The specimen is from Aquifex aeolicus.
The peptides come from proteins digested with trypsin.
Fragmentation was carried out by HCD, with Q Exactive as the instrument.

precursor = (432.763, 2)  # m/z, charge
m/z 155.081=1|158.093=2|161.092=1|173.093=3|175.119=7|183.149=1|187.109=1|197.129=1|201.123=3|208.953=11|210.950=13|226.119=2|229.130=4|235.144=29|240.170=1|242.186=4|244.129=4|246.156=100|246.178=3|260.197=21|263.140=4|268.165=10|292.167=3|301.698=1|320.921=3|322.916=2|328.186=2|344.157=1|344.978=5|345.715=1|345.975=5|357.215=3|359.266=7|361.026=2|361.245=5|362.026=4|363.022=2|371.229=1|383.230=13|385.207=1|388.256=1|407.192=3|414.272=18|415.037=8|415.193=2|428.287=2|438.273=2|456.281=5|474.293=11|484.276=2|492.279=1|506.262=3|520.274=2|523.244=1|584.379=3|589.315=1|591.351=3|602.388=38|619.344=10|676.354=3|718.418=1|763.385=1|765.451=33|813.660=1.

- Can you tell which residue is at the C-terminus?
  Lysine, symbol K.

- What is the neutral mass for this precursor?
  By the relation M = (m/z − 1.00728) × 2, M is 863.511 Da.

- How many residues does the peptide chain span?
  Residues: 7.

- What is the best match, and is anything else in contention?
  {"VYKDLVK": 0.99}

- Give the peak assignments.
  235.14 [a2], 263.14 [b2], 301.70 [y5^2], 328.19 [internal DLV], 357.22 [internal KDL], 359.27 [y3], 383.23 [y6^2], 407.19 [internal YKD], 456.28 [y4-H2O], 474.29 [y4], 506.26 [b4], 520.27 [internal YKDL], 584.38 [y5-H2O], 591.35 [a5], 602.39 [y5], 619.34 [b5], 718.42 [b6], 765.45 [y6]

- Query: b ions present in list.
  b2, b4, b5 and b6.

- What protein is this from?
  Uncharacterized protein (aq_199, O66578), residues 41 to 47.